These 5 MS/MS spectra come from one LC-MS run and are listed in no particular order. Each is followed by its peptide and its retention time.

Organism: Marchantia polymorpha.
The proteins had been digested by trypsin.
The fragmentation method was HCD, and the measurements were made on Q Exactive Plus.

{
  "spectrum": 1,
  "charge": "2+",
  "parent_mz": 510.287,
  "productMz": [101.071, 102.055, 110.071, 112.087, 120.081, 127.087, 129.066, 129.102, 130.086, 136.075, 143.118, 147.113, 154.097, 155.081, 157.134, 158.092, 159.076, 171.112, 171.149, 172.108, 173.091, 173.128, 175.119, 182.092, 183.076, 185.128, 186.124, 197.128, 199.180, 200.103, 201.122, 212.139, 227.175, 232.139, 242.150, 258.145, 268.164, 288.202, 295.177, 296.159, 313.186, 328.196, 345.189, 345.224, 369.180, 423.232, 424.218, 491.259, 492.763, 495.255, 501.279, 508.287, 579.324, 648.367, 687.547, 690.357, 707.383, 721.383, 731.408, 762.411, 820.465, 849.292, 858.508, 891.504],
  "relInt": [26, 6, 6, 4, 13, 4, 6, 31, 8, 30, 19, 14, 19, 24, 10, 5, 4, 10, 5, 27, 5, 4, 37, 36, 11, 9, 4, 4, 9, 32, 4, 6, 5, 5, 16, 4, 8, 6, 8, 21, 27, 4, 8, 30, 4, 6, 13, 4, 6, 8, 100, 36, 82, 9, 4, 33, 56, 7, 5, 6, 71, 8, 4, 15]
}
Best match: QALQAYGIR (0.99)
Fragment ions: p-H2O 2+ 501.279; y5 579.324; y7 820.465; y6 707.383; y1 175.119; y4 508.287; b2-H2O 182.092; y6-NH3 690.357; b2 200.103; Imm-Y 136.075; y3 345.224; a2 172.108; b3 313.186; a1 101.071; b3-NH3 296.159; int. GI-CO 143.118; int. LQ 242.150; y8 891.504; b4-NH3 424.218; b2-NH3 183.076; int. AL-CO 157.134; int. GI 171.112; int. AL 185.128; b5-NH3 495.255; b3-H2O 295.177; b4-H2O 423.232; y2 288.202; y1-NH3 158.092; y4-NH3 491.259; y3-NH3 328.196; Imm-R-NH3 112.087
RT (min): 48.7

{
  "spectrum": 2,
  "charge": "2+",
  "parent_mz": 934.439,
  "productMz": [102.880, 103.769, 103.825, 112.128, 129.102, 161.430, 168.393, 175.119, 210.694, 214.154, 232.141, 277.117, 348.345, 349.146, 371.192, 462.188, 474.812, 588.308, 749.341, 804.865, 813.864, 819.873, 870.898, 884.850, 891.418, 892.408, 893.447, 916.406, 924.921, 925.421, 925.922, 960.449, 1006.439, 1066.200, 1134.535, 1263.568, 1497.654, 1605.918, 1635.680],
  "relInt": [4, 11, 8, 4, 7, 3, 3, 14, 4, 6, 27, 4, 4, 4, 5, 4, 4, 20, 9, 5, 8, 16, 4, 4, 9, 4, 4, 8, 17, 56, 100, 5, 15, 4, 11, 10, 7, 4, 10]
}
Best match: QLESFEKDTSN(deam)GENIR (0.98)
Fragment ions: p-NH3 2+ 925.922; p-H2O 2+ 925.421; y5 588.308; y9 1006.439; y1 175.119; y10 1134.535; y11 1263.568; y8 891.418; y13 2+ 749.341; y14 2+ 813.864; a2 214.154; y14-H2O 2+ 804.865; b3 371.192; int. FE 277.117
RT (min): 49.3

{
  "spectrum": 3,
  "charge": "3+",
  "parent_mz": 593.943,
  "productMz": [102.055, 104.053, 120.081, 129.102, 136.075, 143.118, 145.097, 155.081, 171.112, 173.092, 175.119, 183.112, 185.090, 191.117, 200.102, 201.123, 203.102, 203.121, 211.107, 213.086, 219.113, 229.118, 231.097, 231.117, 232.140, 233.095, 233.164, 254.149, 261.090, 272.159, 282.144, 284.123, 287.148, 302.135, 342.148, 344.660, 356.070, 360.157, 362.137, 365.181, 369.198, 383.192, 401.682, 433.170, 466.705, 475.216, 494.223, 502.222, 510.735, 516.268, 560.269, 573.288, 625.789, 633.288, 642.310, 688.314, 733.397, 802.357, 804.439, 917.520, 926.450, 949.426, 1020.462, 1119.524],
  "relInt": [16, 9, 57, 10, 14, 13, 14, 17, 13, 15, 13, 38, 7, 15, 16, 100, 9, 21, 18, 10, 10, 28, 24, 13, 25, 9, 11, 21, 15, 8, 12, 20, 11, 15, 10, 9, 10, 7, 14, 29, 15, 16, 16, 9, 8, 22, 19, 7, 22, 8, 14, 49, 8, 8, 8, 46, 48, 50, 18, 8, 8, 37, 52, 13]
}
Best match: EVATEMVAFNN(deam)GFHGR (0.99)
Fragment ions: a2 201.123; Imm-F 120.081; y9 1020.462; y7 802.357; y5 573.288; y6 688.314; y8 949.426; b2 229.118; y2 232.140; int. TE 231.097; y8 2+ 475.216; y9 2+ 510.735; int. MV-CO 203.121; int. ATE-H2O 284.123; y13 3+ 494.223; b2-H2O 211.107; int. AT-H2O 155.081; b4-H2O 383.192; y7 2+ 401.682; a1 102.055; int. EM 261.090; int. ATE 302.135; int. AT 173.092; y3 369.198; int. AF-CO 191.117; int. TEM 362.137; y10 2+ 560.269; int. AT-CO 145.097; int. VA-CO 143.118; int. MV 231.117; int. VA 171.112; y1 175.119; y10 1119.524; b3-H2O 282.144; y5 2+ 287.148; int. AF 219.113; int. TE-H2O 213.086; int. EMV-H2O 342.148; Imm-M 104.053; int. TE-CO 203.102; y6 2+ 344.660; int. EM-CO 233.095; y11 2+ 625.789; a3 272.159; y8-NH3 2+ 466.705; y4 516.268; y9-NH3 2+ 502.222; int. EMV 360.157
RT (min): 74.1

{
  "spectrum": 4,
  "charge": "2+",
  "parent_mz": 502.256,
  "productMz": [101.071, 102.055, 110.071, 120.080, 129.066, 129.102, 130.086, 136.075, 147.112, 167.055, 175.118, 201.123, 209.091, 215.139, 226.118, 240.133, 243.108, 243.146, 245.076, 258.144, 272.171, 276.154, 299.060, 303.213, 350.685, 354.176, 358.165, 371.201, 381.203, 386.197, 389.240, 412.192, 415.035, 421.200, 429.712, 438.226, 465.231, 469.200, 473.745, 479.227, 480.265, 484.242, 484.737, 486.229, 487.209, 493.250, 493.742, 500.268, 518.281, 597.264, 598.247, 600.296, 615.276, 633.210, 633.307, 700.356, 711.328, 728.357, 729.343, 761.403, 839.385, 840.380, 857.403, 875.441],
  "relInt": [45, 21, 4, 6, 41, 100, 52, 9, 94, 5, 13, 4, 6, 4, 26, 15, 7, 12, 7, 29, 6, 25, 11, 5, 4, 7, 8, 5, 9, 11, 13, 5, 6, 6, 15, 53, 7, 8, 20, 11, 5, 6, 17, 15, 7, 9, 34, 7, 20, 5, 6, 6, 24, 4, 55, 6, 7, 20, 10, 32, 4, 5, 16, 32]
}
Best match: GANKDELEK (0.99)
Fragment ions: y1-H2O 129.102; y1 147.112; y5 633.307; y7 2+ 438.226; y1-NH3 130.086; a2 101.071; b2 129.066; p-NH3 2+ 493.742; y7 875.441; y6 761.403; y2-H2O 258.144; y2 276.154; b6 615.276; Imm-E 102.055; y4 518.281; b7 728.357; y8 2+ 473.745; b8 857.403; y7-NH3 2+ 429.712; b5 486.229; y3 389.240; int. NK 243.146; p-H2O 2+ 493.250; y6 2+ 381.203; b5-NH3 469.200; y4-H2O 500.268; b3 243.108; int. DE 245.076; y8-NH3 2+ 465.231; b4-NH3 354.176; b7-NH3 711.328; a7 700.356; b6-NH3 598.247; b6-H2O 597.264; b4 371.201; b8-NH3 840.380; b8-H2O 839.385
RT (min): 26.6

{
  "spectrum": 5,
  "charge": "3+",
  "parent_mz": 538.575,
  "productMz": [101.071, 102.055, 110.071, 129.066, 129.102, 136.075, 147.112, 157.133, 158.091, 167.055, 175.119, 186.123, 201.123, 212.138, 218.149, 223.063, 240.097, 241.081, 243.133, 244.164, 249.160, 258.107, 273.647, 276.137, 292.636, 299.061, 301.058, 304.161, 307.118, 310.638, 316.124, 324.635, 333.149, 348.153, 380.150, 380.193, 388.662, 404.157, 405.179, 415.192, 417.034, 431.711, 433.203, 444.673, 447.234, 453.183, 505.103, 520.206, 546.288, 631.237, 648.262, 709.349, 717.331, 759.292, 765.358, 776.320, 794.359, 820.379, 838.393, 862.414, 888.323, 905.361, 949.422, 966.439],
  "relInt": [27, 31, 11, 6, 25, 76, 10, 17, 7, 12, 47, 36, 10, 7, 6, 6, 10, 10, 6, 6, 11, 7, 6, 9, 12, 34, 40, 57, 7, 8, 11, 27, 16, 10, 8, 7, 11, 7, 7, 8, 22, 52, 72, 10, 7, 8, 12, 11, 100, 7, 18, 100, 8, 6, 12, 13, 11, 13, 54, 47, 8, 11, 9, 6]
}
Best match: M(ox)KEDQQEYLEER (0.98)
Fragment ions: y5 709.349; y4 546.288; Imm-Y 136.075; y3 433.203; y2 304.161; y6 838.393; y1 175.119; Imm-E 102.055; Imm-Q 101.071; b5 2+ 324.635; b5 648.262; b6 776.320; y6-H2O 820.379; b7 905.361; b5-NH3 2+ 316.124; b4 520.206; b6 2+ 388.662; int. QE-H2O 240.097; b7-NH3 2+ 444.673; b2 276.137; y7-NH3 949.422; b7 2+ 453.183; y3-H2O 415.192; b6-NH3 2+ 380.150; b3 405.179; y1-NH3 158.091; b5-NH3 631.237; b2-CH4SO 212.138; int. QE 258.107; y7 966.439; y4 2+ 273.647; b6-NH3 759.292; int. LE 243.133
RT (min): 31.8